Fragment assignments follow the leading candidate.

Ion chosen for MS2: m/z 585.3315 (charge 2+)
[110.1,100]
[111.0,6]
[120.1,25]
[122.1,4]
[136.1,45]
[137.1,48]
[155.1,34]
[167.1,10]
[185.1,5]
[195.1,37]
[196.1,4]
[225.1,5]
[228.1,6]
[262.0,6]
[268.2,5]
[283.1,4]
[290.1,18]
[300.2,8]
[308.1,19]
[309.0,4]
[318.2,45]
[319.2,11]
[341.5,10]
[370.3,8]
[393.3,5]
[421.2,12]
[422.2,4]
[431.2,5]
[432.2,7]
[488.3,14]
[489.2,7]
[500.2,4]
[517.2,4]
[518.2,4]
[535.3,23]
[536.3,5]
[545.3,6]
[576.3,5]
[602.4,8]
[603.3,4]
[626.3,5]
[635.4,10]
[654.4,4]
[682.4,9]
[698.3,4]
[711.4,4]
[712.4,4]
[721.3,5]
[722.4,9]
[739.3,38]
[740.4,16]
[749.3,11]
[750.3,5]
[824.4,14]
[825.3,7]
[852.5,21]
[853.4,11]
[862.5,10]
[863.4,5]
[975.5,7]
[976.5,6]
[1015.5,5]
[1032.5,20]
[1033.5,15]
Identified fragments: 155.1 -> y1, 318.2 -> y2, 431.2 -> y3, 488.3 -> y4, 635.4 -> y5, 749.3 -> y6, 862.5 -> y7, 975.5 -> y8, 1032.5 -> y9, 195.1 -> b2, 308.1 -> b3, 421.2 -> b4, 535.3 -> b5, 682.4 -> b6, 739.3 -> b7, 370.3 -> b7²⁺, 852.5 -> b8, 137.1 -> y1-H2O, 300.2 -> y2-H2O, 290.1 -> b3-H2O, 517.2 -> b5-H2O, 721.3 -> b7-H2O, 722.4 -> b7-NH3, 167.1 -> a2, 393.3 -> a4, 654.4 -> a6, 711.4 -> a7, 824.4 -> a8, 576.3 -> prec-H2O²⁺, 120.1 -> Imm-F, 136.1 -> Imm-Y, 422.2 -> b4 13C, 536.3 -> b5 13C, 740.4 -> b7 13C, 750.3 -> y6 13C, 853.4 -> b8 13C, 863.4 -> y7 13C, 1033.5 -> y9 13C
Candidate sequences:
1. HGLINFGIYK[Label:13C(6)15N(2)] (prob. 0.99)
Chemical formula: C50[13C]6H84N12[15N]2O13
Theoretical neutral mass: 1168.6484 Da
Error: +0.0 ppm
Intensity explained: 71%
Source protein: Lysine-specific histone demethylase 1A (KDM1A, O60341)
Residues: 259-268
Order taken from the database: none

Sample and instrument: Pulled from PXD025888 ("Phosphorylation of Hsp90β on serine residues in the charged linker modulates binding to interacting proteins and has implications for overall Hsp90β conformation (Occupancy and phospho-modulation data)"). Sample source (organism): Homo sapiens. The measurements were made on Orbitrap Fusion. Low-resolution MS/MS; allow 0.5 m/z on fragment masses.